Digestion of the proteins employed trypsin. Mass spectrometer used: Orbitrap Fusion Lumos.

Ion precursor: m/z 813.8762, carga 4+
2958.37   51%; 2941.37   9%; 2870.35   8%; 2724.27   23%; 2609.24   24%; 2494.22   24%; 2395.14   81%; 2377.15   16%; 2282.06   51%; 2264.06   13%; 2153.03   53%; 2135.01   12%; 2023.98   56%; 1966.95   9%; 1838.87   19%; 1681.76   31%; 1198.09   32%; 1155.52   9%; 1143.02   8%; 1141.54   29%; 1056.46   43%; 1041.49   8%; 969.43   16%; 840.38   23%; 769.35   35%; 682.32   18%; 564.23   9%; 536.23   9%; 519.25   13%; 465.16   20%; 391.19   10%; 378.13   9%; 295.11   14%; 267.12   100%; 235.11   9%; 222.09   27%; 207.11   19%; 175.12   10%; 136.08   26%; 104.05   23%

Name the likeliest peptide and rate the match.
MYSFDDVLEEGKRPPTMTVSEASYQSER
Probability: 0.99
Not ruled out: nothing close

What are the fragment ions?
104.05 (imm(M)), 136.08 (imm(Y)), 175.12 (y1), 207.11 (int. SF-CO), 235.11 (int. SF), 267.12 (a2), 295.11 (b2), 378.13 (int. FDD), 391.19 (y3), 465.16 (int. SFDD), 519.25 (y4), 682.32 (y5), 769.35 (y6), 840.38 (y7), 969.43 (y8), 1056.46 (y9), 1141.54 (y20++), 1155.52 (y10), 1198.09 (y21++), 1838.87 (y16), 1966.95 (y17), 2023.98 (y18), 2135.01 (y19-H2O), 2153.03 (y19), 2264.06 (y20-H2O), 2282.06 (y20), 2377.15 (y21-H2O), 2395.14 (y21), 2494.22 (y22), 2609.24 (y23), 2724.27 (y24), 2958.37 (y26)